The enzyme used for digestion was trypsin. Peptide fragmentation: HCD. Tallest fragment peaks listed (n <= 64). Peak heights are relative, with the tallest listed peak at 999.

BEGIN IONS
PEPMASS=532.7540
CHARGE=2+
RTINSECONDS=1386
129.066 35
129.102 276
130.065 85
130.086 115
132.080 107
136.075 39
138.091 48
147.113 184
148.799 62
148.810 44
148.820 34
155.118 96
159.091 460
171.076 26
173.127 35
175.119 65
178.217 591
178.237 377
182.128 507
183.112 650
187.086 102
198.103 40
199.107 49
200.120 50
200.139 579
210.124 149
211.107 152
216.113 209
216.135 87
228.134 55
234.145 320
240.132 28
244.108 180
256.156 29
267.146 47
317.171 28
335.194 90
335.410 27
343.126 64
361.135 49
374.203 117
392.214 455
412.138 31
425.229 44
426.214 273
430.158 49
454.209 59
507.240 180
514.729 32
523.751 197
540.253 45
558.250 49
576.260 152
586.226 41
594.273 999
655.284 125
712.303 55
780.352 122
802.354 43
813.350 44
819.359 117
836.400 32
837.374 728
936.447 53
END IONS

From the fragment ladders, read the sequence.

With m/z 532.7540 and charge 2+, the precursor has a neutral mass of 1063.493 Da.

Start at 19.018 (water plus a proton) and follow the y series from the C-terminus:
y1 147.113: +128.095 = K
y2 234.145: +87.032 = S
y3 335.194: +101.049 = T
y4 392.214: +57.020 = G
y5 507.240: +115.026 = maybe D
y6 594.273: +87.033 = S
y7 780.352: +186.079 = W
y8 837.374: +57.022 = G
y9 936.447: +99.073 = V
Going from the last y ion to the whole peptide (MH+): 128.05 = Q

From these steps alone: QVGWS[gap 115.026]GTSK.

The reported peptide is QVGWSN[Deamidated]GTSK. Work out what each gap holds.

115.026 = N[Deamidated] (calculated 115.027)
Total: 1063.493 Da calculated, 1063.493 Da from the precursor.

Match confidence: 0.99
What each peak is:
y1	147.113
y2	234.145
y3	335.194
y4	392.214
y5	507.240
y6	594.273
y7	780.352
y8	837.374
y9	936.447
b2	228.134
y1-H2O	129.102
y1-NH3	130.086
y2-H2O	216.135
y4-H2O	374.203
y6-H2O	576.260
y8-H2O	819.359
b2-H2O	210.124
b2-NH3	211.107
b3-H2O	267.146
b4-NH3	454.209
b5-H2O	540.253
b6-H2O	655.284
b7-H2O	712.303
b8-H2O	813.350
a2	200.139
p-H2O 2+	523.751
internal-GW-CO	216.113
internal-GW	244.108
internal-SN[Deamidated]GT	361.135
imm(W)	159.091